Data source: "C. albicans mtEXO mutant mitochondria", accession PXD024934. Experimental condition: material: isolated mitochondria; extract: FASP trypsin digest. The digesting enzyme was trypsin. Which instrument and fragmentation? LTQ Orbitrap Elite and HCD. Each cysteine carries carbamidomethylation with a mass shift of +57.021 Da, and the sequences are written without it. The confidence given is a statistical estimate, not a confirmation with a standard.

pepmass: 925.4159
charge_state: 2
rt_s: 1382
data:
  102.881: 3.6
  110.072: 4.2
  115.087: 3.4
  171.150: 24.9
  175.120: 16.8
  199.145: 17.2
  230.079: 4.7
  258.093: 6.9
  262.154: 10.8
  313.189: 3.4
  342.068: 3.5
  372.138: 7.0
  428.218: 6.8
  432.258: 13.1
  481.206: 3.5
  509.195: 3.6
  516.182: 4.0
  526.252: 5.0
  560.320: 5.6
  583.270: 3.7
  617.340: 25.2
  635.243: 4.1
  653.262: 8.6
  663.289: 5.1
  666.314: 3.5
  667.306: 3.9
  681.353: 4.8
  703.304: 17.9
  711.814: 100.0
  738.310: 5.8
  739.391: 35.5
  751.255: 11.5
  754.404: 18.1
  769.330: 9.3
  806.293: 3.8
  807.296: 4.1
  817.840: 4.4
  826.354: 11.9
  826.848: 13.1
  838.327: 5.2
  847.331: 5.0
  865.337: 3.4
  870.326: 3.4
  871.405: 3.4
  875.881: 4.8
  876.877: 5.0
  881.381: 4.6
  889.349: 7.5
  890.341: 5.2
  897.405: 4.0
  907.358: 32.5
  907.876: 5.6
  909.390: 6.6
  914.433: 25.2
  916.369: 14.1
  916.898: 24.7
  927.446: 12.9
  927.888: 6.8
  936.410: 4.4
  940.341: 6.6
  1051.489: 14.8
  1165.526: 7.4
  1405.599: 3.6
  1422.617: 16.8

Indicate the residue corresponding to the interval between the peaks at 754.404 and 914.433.
The gap comes to 160.029. The residue that fits is cysteine (C) with carbamidomethylation, residue mass 160.031.

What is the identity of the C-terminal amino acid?
R (arginine).

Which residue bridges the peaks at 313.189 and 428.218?
The residue mass of aspartate (D) is 115.027, which matches the gap of 115.029.

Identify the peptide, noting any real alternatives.
VVNDPCNHCHGQGISR
Assignment confidence: 99%
Runners-up: none found

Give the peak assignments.
y12++ at 711.814; y8 at 914.433; y6 at 617.340; a2 at 171.150; precursor-NH3++ at 916.898; y7 at 754.404; y12-NH3++ at 703.304; b2 at 199.145; y12 at 1422.617; y1 at 175.120; y9 at 1051.489; y14++ iso1 at 826.848; y4 at 432.258; y14++ at 826.354; y2 at 262.154; y13++ at 769.330; y10 at 1165.526; int. PCN at 372.138; int. PC at 258.093; b4 at 428.218; b13++ at 738.310; y5 at 560.320; y11++ at 663.289; y9++ at 526.252; y15++ at 875.881; int. ND at 230.079; y14-NH3++ at 817.840; b8 at 936.410; Imm-H at 110.072; y8-NH3 at 897.405; int. PCNHCH at 806.293; y10++ at 583.270; y12-NH3 at 1405.599; int. PCNH at 509.195; b3 at 313.189

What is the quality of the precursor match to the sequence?
+3.5 ppm, based on a calculated m/z of 925.4127.

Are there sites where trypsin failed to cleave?
No missed sites.

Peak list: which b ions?
b2, b3, b4, b8 and b13.